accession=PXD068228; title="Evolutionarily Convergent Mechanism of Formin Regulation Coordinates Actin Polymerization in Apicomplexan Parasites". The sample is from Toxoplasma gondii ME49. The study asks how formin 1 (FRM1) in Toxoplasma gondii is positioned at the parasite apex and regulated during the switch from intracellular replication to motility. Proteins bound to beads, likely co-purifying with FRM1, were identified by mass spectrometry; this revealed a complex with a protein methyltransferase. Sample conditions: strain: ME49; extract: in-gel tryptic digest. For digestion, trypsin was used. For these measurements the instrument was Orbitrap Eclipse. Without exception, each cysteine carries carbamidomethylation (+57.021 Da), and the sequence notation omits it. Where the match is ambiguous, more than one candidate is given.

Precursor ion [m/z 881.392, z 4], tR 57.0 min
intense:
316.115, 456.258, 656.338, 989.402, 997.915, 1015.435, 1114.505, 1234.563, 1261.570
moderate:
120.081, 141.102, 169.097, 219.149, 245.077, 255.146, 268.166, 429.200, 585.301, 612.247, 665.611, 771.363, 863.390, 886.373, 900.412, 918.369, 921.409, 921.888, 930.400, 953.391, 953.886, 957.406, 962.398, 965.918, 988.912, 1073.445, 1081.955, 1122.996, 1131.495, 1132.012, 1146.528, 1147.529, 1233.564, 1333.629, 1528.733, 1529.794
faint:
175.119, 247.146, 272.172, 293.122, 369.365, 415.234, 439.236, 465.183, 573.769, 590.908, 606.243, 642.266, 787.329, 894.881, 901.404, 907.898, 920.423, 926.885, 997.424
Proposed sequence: QGTGYM[+15.9949]VGHHTM[+15.9949]SSTMGGAAPAVFVDEDAEPSPR
How sure: very low
Could also be: QGTGYM[+15.9949]VGHHTMSSTM[+15.9949]GGAAPAVFVDEDAEPSPR (very low); QGTGYMVGHHTM[+15.9949]SSTM[+15.9949]GGAAPAVFVDEDAEPSPR (very low)
Species: Toxoplasma gondii; Precursor neutral mass: 3521.539 Da
Peak assignments, taking the likeliest candidate: imm(F) 120.081 | internal-AP-CO 141.102 | internal-AP 169.097 | y1+ 175.119 | internal-VF-CO 219.149 | internal-VF 247.146 | y2-NH3+ 255.146 | internal-PAV 268.166 | y2+ 272.172 | internal-PAVF 415.234 | y4-NH3+ 439.236 | y4+ 456.258 | y5+ 585.301 | y6+ 656.338 | b20+++ 665.611 | y7+ 771.363 | y8+ 900.412 | b18-NH3++ 918.369 | b18++ 926.885 | b19-H2O++ 953.391 | b19-NH3++ 953.886 | b19++ 962.398 | b20-H2O++ 988.912 | b20-NH3++ 989.402 | y9-H2O+ 997.424 | b20++ 997.915 | y9+ 1015.435 | b22-NH3++ 1073.445 | b22++ 1081.955 | y10+ 1114.505 | b23++ 1131.495 | y11+ 1261.570 | y14+ 1528.733
Probable co-eluting peptide: DEALVSPQGGECALADK (2+, m/z 880.41): b2+ 245.077 | b3+ 316.115 | b4+ 429.200 | y8+ 863.390 | y9+ 920.423